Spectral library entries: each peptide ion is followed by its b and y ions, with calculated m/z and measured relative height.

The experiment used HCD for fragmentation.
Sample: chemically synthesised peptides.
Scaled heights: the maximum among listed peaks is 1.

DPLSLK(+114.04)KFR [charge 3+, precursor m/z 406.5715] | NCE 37
450.282 = 1.00 y3
692.420 = 0.74 y4
322.187 = 0.63 y2
446.772 = 0.53 y6++
892.536 = 0.51 y6
175.119 = 0.41 y1
805.504 = 0.27 y5
213.087 = 0.25 b2
403.256 = 0.22 y5++
346.714 = 0.19 y4++
503.314 = 0.13 y7++
1005.620 = 0.07 y7
326.171 = 0.04 b3
225.645 = 0.01 y3++

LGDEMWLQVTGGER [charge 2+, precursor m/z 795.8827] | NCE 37
859.463 = 1.00 y8
1045.542 = 0.87 y9
746.379 = 0.74 y7
519.252 = 0.38 y5
618.321 = 0.36 y6
286.140 = 0.29 b3
1176.583 = 0.24 y10
175.119 = 0.20 y1
418.204 = 0.20 y4
415.182 = 0.12 b4
732.302 = 0.06 b6
171.113 = 0.05 b2
546.223 = 0.05 b5
845.386 = 0.05 b7
1305.626 = 0.05 y11
1477.674 = 0.04 y13
361.183 = 0.03 y3
304.162 = 0.01 y2
653.316 = 0.01 y11++
1420.653 = 0.01 y12

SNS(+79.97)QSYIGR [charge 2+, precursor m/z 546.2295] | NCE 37
595.320 = 1.00 y5
232.140 = 0.75 y2
508.288 = 0.57 y4
345.224 = 0.51 y3
202.082 = 0.32 b2
723.378 = 0.32 y6
175.119 = 0.21 y1
369.081 = 0.03 b3

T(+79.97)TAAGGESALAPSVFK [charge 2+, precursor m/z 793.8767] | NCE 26
577.334 = 1.00 y5
1233.647 = 0.81 y13
1162.610 = 0.75 y12
919.525 = 0.61 y9
648.372 = 0.57 y6
1105.589 = 0.50 y11
1048.567 = 0.41 y10
761.456 = 0.26 y7
832.493 = 0.24 y8
294.181 = 0.18 y2
147.113 = 0.17 y1
652.846 = 0.14 y14++
354.106 = 0.12 b3
703.370 = 0.11 y15++
1405.732 = 0.11 y15
283.069 = 0.09 b2
1304.684 = 0.09 y14

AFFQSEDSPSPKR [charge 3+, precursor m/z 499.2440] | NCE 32
584.352 = 1.00 y5
1002.485 = 0.93 y9
501.746 = 0.80 y9++
671.383 = 0.65 y6
219.113 = 0.51 b2
786.410 = 0.50 y7
639.310 = 0.44 y11++
336.195 = 0.34 y6++
400.267 = 0.32 y3
175.119 = 0.23 y1
565.775 = 0.22 y10++
915.453 = 0.20 y8
487.299 = 0.19 y4
292.679 = 0.16 y5++
393.709 = 0.14 y7++
458.230 = 0.08 y8++
366.181 = 0.05 b3
303.214 = 0.03 y2
1130.544 = 0.03 y10
244.153 = 0.02 y4++

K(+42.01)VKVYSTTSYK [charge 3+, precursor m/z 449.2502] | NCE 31
497.345 = 1.00 b4
498.256 = 0.97 y4
686.336 = 0.83 y6
397.208 = 0.69 y3
599.304 = 0.68 y5
270.181 = 0.59 b2
310.176 = 0.52 y2
147.113 = 0.41 y1
398.276 = 0.31 b3
660.408 = 0.24 b5
849.399 = 0.23 y7
948.467 = 0.11 y8
747.440 = 0.10 b6
374.224 = 0.06 b6++
249.632 = 0.05 y4++
538.785 = 0.05 y9++
249.176 = 0.02 b4++
588.319 = 0.02 y10++
343.671 = 0.01 y6++

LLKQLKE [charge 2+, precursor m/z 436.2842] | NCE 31
645.393 = 1.00 y5
758.477 = 0.36 y6
276.155 = 0.34 y2
483.329 = 0.30 b4
148.060 = 0.24 y1
389.239 = 0.24 y3
379.742 = 0.23 y6++
517.298 = 0.21 y4
323.200 = 0.19 y5++
227.175 = 0.14 b2
596.413 = 0.09 b5